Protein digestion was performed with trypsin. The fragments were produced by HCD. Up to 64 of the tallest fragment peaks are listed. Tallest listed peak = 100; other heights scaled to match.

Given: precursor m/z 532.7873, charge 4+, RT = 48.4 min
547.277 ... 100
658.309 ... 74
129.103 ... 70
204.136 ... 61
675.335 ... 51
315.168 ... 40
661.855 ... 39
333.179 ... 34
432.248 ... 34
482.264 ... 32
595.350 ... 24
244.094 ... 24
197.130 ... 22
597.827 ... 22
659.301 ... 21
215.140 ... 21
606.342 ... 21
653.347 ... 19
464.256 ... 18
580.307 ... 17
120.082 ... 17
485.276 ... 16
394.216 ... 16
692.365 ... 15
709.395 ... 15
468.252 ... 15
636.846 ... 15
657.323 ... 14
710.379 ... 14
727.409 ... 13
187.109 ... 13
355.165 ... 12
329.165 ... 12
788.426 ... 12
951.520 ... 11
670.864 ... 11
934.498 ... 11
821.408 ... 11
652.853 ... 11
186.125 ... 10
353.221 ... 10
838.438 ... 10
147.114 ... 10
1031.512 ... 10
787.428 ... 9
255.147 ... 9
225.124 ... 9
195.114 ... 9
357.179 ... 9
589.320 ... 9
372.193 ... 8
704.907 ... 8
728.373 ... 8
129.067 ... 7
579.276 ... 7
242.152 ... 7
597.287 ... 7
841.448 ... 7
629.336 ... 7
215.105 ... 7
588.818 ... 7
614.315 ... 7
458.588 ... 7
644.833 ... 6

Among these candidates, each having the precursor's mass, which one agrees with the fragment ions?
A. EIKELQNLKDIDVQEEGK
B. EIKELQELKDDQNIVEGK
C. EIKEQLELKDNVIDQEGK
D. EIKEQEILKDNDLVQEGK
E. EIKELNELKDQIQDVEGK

E, EIKELNELKDQIQDVEGK.

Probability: 99%
Marked peaks:
  147.114 y1 +K
  204.136 y2 +G
  333.179 y3 +E
  432.248 y4 +V
  547.277 y5 +D
  675.335 y6 +Q
  788.426 y7 +I
  1031.512 y9 +DQ
  580.307 y10++ +K
  636.846 y11++ +L
  629.336 y16+++
  727.409 b6
  485.276 b8++ +EL
  670.864 b11++ +KDQ
  129.103 y1-H2O
  186.125 y2-H2O
  187.109 y2-NH3
  315.168 y3-H2O
  657.323 y6-H2O
  658.309 y6-NH3
  329.165 y6-H2O++
  692.365 y12-H2O++
  934.498 y16-H2O++
  225.124 b2-H2O
  353.221 b3-H2O
  482.264 b4-H2O
  595.350 b5-H2O
  709.395 b6-H2O
  710.379 b6-NH3
  838.438 b7-H2O
  951.520 b8-H2O
  597.827 b10-H2O++
  661.855 b11-H2O++
  215.140 a2
  215.105 internal-DV
  242.152 internal-QI
  244.094 internal-NE
  357.179 internal-ELN
  372.193 internal-KDQ